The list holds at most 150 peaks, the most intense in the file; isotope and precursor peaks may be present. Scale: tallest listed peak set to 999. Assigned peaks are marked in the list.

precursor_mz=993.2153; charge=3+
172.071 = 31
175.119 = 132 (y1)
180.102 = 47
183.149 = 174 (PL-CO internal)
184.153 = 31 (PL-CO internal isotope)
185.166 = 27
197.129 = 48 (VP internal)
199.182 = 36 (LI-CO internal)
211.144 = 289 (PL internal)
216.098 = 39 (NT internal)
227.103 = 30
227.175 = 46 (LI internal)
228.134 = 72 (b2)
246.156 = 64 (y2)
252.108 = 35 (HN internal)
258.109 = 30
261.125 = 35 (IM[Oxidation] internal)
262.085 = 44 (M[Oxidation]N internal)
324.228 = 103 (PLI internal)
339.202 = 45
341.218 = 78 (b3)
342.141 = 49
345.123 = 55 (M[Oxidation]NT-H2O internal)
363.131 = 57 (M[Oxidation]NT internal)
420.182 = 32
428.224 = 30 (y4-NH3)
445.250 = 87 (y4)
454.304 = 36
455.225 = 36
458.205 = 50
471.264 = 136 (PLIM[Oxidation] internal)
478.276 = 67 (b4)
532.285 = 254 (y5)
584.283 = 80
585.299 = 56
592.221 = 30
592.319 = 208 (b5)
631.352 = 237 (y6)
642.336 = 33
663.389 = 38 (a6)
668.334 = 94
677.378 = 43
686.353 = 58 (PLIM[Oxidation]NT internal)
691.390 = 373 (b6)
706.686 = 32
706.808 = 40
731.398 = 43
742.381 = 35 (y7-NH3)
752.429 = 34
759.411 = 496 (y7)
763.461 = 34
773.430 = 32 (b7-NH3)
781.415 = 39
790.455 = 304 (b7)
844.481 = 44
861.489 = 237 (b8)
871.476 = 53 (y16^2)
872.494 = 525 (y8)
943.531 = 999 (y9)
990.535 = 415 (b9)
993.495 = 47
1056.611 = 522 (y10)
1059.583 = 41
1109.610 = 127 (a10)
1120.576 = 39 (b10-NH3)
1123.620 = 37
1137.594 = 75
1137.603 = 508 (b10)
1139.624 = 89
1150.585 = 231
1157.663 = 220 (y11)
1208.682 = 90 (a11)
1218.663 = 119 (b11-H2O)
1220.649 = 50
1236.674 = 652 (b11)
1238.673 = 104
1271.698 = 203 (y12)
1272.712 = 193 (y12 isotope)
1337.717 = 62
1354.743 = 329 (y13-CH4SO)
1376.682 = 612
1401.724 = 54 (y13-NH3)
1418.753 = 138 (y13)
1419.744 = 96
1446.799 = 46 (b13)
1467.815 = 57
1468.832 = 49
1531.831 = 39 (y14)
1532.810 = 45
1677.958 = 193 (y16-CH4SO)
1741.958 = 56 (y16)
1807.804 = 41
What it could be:
1) LNIHNVVAEFVPLIM[Oxidation]NTIAIQVSAQAR [99%]
Chemical formula: C133H221N37O38S | Error: +0.7 ppm | Protein match: Transformation/transcription domain-associated protein (TRRAP, Q9Y4A5) | Protein's organism: Homo sapiens | Observed mass: 2976.624 Da

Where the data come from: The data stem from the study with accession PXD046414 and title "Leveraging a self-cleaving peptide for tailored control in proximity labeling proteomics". The sample under study is from Homo sapiens. The sample: material: cells; extract: streptavidin pull-down of biotinylated proteins. Proteolysis was carried out with trypsin. For these measurements the instrument was Q Exactive HF. These are deconvoluted peaks, so an ion of higher charge, the precursor included, can appear at its 1+ m/z.